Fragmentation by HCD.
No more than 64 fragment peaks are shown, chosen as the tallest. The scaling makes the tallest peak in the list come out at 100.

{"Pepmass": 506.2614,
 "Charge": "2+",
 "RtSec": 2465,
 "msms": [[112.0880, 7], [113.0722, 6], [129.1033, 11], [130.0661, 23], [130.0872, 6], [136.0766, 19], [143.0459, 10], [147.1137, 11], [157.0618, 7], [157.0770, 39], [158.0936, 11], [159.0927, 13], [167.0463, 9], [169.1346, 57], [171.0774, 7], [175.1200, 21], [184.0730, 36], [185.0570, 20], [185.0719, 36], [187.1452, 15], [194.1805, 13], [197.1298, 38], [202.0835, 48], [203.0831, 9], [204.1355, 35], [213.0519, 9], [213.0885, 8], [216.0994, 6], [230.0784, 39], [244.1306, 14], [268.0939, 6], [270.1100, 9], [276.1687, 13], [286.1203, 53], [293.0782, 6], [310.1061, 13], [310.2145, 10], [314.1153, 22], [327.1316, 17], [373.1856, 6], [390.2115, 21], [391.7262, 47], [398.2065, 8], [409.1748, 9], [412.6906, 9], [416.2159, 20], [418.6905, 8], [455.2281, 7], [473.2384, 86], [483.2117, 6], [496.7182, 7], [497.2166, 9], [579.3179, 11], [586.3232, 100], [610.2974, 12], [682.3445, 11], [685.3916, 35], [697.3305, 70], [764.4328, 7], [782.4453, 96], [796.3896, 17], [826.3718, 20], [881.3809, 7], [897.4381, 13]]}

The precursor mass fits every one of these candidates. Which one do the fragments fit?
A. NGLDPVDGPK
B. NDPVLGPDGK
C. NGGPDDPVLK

B, namely NDPVLGPDGK.

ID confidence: 0.99
Fragment ions: 147.1137 [y1], 204.1355 [y2], 416.2159 [y4], 473.2384 [y5], 586.3232 [y6], 685.3916 [y7], 782.4453 [y8], 391.7262 [y8++], 230.0784 [b2], 327.1316 [b3], 129.1033 [y1-H2O], 130.0872 [y1-NH3], 398.2065 [y4-H2O], 455.2281 [y5-H2O], 764.4328 [y8-H2O], 213.0519 [b2-NH3], 310.1061 [b3-NH3], 409.1748 [b4-NH3], 202.0835 [a2], 169.1346 [internal PV-CO], 197.1298 [internal PV], 213.0885 [internal DP], 270.1100 [internal GPD], 310.2145 [internal PVL], 579.3179 [internal PVLGPD]